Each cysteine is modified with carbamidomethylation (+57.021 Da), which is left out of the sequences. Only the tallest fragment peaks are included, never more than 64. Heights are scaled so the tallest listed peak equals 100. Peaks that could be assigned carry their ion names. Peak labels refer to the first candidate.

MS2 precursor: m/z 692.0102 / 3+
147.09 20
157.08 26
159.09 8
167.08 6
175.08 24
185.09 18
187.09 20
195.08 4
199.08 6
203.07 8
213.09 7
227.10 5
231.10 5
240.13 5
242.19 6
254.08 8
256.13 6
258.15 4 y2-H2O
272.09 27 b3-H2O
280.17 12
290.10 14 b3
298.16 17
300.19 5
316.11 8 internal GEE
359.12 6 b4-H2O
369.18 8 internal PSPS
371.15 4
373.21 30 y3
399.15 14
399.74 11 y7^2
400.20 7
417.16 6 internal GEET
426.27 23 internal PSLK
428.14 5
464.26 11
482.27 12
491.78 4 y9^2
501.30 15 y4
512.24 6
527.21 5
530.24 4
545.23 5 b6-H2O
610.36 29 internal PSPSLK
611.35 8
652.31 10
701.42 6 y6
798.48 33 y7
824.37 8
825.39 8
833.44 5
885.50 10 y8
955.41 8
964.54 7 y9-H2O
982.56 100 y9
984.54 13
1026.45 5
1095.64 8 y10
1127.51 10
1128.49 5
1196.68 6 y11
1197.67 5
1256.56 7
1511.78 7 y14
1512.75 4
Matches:
- SSDSSVGEETLPSPSLKPEK (prob. 0.99)
Modified residues: none; Precursor error: -1.2 ppm; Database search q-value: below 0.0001; From protein: Choline binding protein A (cbpA, A0A0H2US50); Residues: 312-331; Organism: Streptococcus pneumoniae; Precursor neutral mass: 2073.009 Da; Order not shown by the fragments: S1-D3, S4-V6, G7-E9, S15-L16, P18-K20

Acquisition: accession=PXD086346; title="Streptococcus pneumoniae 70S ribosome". Material from Streptococcus pneumoniae TIGR4 was analysed. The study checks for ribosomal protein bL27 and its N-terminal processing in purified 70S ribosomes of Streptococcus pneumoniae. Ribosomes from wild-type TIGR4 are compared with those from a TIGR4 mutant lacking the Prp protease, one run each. Conditions of this sample: strain: TIGR4; material: purified 70S ribosome; genotype: wild type; extract: in-gel trypsin digest, three gel slices. Protease for the digest: trypsin. Analysis was carried out on Q Exactive HF.